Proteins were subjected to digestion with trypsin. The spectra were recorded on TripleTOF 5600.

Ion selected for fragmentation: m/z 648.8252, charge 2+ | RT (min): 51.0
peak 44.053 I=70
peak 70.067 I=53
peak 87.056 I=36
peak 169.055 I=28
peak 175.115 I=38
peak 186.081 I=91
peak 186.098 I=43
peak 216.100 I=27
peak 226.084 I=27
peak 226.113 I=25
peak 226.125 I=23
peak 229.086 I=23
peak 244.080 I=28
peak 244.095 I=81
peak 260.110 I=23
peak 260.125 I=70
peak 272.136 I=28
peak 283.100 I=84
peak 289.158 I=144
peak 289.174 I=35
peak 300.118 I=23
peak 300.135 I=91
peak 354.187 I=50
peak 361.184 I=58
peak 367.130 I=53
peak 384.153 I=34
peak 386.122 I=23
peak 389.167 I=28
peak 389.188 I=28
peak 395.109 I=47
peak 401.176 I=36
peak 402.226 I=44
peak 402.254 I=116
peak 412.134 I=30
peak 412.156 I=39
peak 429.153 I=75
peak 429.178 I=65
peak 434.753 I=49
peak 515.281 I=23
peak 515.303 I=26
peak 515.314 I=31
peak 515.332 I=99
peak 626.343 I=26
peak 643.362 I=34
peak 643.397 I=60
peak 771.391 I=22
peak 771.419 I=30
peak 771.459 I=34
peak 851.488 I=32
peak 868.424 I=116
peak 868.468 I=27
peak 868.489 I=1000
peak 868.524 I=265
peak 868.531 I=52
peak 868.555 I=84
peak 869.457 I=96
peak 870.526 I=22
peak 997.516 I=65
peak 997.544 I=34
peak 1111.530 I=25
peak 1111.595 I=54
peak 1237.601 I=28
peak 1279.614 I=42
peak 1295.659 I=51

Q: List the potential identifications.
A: ANNEPQQLINR
How sure: 0.99

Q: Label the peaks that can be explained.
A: 175.115 y1, 289.158 y2, 402.254 y3, 515.332 y4, 643.397 y5, 771.459 y6, 868.489 y7, 434.753 y7²⁺, 997.544 y8, 1111.595 y9, 186.081 b2, 300.135 b3, 429.178 b4, 626.343 y5-NH3, 851.488 y7-NH3, 169.055 b2-NH3, 283.100 b3-NH3, 412.156 b4-NH3, 272.136 a3, 401.176 a4, 216.100 internal NE-CO, 226.084 internal NE-H2O, 244.095 internal NE, 70.067 imm P, 87.056 imm N